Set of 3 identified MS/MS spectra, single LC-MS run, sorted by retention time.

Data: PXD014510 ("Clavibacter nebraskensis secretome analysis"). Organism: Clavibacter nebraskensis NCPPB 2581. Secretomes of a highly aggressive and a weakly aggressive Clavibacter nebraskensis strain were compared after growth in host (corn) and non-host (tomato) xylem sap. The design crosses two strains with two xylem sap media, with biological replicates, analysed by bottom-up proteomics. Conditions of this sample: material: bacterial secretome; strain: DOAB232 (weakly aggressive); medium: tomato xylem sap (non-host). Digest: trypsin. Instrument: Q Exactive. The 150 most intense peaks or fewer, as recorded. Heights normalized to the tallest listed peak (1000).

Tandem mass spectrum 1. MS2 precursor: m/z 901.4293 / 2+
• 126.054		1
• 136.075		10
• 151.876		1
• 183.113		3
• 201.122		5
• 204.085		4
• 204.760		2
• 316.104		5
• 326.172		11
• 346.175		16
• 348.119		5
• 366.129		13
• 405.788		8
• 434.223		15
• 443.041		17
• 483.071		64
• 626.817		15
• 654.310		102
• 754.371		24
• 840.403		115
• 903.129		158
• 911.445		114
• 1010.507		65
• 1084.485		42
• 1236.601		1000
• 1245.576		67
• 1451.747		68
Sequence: VTYSDPEVASVGYSEAK [0.90]
Peaks accounted for: 136.075 imm. Y; 183.113 b2-H2O; 201.122 b2; 326.172 int PEV; 346.175 b3-H2O; 348.119 int YSD-H2O; 366.129 int YSD; 434.223 y4; 654.310 y6; 840.403 y8; 911.445 y9; 1010.507 y10; 1236.601 y12

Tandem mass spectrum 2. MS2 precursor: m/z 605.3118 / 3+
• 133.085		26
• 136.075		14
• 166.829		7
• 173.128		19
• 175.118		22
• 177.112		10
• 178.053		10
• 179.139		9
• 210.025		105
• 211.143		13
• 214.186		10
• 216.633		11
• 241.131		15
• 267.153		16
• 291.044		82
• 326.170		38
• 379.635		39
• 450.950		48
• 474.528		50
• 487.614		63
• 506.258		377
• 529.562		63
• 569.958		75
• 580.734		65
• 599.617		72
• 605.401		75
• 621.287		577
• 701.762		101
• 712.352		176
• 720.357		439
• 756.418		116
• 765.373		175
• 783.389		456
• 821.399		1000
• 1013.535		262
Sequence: APEVTVDAPLTVDTTER [0.90]
Peaks accounted for: 175.118 y1; 211.143 int PL; 326.170 int PEV; 506.258 y4; 621.287 y5; 712.352 b7; 720.357 y6; 765.373 b8-H2O; 783.389 b8; 821.399 y7; 1013.535 y9-H2O

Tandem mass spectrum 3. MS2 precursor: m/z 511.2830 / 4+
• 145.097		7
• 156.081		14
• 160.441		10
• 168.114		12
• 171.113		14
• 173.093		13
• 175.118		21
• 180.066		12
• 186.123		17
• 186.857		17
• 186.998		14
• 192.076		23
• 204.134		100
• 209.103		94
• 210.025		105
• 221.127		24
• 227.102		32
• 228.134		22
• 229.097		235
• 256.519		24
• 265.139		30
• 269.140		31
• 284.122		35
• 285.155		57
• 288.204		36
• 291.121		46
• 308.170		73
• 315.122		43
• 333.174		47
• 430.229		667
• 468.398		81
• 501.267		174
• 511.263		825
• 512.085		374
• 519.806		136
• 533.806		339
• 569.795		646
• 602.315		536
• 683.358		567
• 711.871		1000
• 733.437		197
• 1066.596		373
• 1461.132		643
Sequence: AHVTKPVVAYVAGFTAPEGK [0.90]
Peaks accounted for: 186.123 y2-H2O; 204.134 y2; 209.103 b2; 228.134 int VAG; 284.122 int PEG; 308.170 b3; 333.174 y3; 430.229 y4; 501.267 y5; 533.806 b10++; 602.315 y6; 733.437 b7; 1066.596 b10